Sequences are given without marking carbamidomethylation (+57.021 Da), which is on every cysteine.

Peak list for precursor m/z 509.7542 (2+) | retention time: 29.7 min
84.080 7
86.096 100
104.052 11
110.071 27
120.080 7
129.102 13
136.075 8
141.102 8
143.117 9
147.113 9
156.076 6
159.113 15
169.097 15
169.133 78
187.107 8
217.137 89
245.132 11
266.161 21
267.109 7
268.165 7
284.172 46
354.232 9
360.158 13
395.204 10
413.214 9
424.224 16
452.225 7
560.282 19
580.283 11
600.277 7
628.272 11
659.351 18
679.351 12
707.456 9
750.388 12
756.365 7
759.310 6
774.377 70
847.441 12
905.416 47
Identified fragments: y1+ 147.11, y2+ 284.17, y3+ 413.21, y4+ 560.28, y5+ 659.35, y6+ 774.38, y7+ 905.42, b2+ 245.13, b3+ 360.16, y1-H2O+ 129.10, y2-H2O+ 266.16, y3-H2O+ 395.20, y6-H2O+ 756.37, a2+ 217.14, int(EH) 267.11, K-NH3 immonium 84.08, L/I immonium 86.10, M immonium 104.05, H immonium 110.07, F immonium 120.08
Peptide: IMDVFEHK
Chance of being right: 0.99
Lower-ranked matches: none found
Modified residues: none; Calculated monoisotopic mass: 1017.4954 Da; Mass error: -1.5 ppm; Matched intensity: 67%; Bonds covered: 7 of 7
Looks chimeric with: GLPAVQGYGR/2 at m/z 509.28, with b3+ 268.17, y4+ 452.23, y5+ 580.28, y6+ 679.35, y7+ 750.39, y8+ 847.44

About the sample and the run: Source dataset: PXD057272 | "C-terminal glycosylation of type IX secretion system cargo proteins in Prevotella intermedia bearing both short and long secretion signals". Sampled organism(s): Prevotella intermedia ATCC 25611 = DSM 20706. Sample details: strain: ATCC 25611; medium: brain-heart infusion and tryptic soy broth with hemin, vitamin K and cysteine; time: 24 h growth. The digest was prepared with trypsin. Spectra were acquired on Orbitrap Fusion Lumos.